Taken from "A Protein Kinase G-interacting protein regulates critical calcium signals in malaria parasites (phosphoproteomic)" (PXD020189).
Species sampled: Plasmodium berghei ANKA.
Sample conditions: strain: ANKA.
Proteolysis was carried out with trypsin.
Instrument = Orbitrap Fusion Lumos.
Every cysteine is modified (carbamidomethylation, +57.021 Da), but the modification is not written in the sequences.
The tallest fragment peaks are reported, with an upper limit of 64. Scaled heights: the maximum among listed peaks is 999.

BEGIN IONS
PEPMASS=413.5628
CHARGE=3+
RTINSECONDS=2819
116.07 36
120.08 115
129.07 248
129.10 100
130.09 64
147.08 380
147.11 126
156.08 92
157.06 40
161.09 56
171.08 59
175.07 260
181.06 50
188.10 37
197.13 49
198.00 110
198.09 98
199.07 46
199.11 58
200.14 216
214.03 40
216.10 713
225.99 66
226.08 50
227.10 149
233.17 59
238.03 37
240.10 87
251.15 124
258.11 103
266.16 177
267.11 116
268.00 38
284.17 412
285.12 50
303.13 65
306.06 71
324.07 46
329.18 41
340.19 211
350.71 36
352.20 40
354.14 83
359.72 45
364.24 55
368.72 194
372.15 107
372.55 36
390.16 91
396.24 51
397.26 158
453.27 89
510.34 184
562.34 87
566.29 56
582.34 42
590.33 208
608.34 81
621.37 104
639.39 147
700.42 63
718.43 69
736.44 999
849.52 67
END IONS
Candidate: SSTNIPELLHK 99%
Formula: C54H91N15O18; Calculated mass: 1237.6667 Da; Precursor error: -0.1 ppm; Bonds covered: 8 of 10; Protein: WD repeat-containing protein, putative (PBANKA_1428300, A0A509B079); Residues: 223-233; Taxon: Plasmodium berghei; Order not fixed by the main ion series: T3-N4
Peak assignments:
m/z 129.10: y1-H2O
m/z 130.09: y1-NH3
m/z 147.08: a2
m/z 147.11: y1
m/z 157.06: b2-H2O
m/z 175.07: b2
m/z 188.10: internal TN-CO
m/z 198.09: internal TN-H2O
m/z 199.11: internal PE-CO
m/z 216.10: internal TN
m/z 227.10: internal PE
m/z 251.15: internal LH
m/z 258.11: b3-H2O
m/z 266.16: y2-H2O
m/z 284.17: y2
m/z 285.12: internal STN-H2O
m/z 303.13: internal STN
m/z 329.18: internal TNI
m/z 340.19: internal IPE
m/z 359.72: y6-H2O++
m/z 364.24: internal LLH
m/z 368.72: y6++
m/z 372.15: b4-H2O
m/z 390.16: b4
m/z 397.26: y3
m/z 453.27: internal IPEL
m/z 510.34: y4
m/z 590.33: internal PELLH
m/z 621.37: y5-H2O
m/z 639.39: y5
m/z 718.43: y6-H2O
m/z 736.44: y6
m/z 849.52: y7